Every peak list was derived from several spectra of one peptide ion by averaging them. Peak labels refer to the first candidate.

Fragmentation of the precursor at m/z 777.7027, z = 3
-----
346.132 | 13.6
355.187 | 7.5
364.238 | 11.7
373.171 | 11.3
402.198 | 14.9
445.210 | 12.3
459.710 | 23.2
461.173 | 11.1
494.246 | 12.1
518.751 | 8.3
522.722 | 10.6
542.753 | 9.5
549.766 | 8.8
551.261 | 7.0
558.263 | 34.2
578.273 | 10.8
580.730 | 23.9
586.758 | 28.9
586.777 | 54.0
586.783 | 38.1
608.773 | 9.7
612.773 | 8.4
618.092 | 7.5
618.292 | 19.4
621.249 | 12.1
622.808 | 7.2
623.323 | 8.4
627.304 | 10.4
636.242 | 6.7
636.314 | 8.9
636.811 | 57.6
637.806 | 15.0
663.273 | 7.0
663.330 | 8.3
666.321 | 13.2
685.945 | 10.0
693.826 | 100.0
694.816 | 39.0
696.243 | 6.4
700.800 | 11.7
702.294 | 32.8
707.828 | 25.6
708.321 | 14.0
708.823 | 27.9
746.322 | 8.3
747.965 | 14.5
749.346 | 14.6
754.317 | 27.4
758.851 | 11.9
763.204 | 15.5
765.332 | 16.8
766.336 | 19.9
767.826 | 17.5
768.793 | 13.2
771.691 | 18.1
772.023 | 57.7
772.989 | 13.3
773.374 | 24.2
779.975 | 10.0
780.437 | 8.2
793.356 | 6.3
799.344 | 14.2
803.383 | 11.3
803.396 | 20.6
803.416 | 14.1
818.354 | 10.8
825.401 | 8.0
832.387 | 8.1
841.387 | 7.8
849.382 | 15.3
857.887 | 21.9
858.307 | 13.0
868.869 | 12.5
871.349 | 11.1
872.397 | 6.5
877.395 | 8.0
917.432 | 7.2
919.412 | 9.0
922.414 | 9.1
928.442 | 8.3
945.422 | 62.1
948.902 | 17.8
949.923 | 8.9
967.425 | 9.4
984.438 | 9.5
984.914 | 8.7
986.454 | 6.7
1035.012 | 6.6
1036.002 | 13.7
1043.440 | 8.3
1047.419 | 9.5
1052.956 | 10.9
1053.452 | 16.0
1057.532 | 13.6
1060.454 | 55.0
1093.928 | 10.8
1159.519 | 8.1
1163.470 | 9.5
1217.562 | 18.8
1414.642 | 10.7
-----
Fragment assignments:
364.238  b_3
373.171  internal-TGVD
402.198  b_7++
549.766  b_10-NH3++
558.263  b_10++
578.273  b_11-NH3++
586.783  b_11++
608.773  y_10++
618.292  y_4
627.304  b_12-H2O++
636.314  b_12++
666.321  b_6
693.826  b_13++
707.828  y_12++
708.321  y_12++ iso1
771.691  p-H2O+++
772.023  p-NH3+++
803.396  b_7
868.869  y_15++
917.432  b_8
945.422  y_7
948.902  y_16++
984.438  y_17++
1043.440  y_8-NH3
1052.956  y_18++
1053.452  y_18++ iso1
1060.454  y_8
1159.519  y_9
1414.642  y_12
Peptide matches:
1. LLHAC[+57.0215]AHNPTGVDPTEEQWR, 99%
PTMs: carbamidomethylation on C5 | Formula: C100H151N31O32S | Bond coverage: 12 of 19

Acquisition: The sample was taken from Zea mays. Spectra were acquired by CID fragmentation.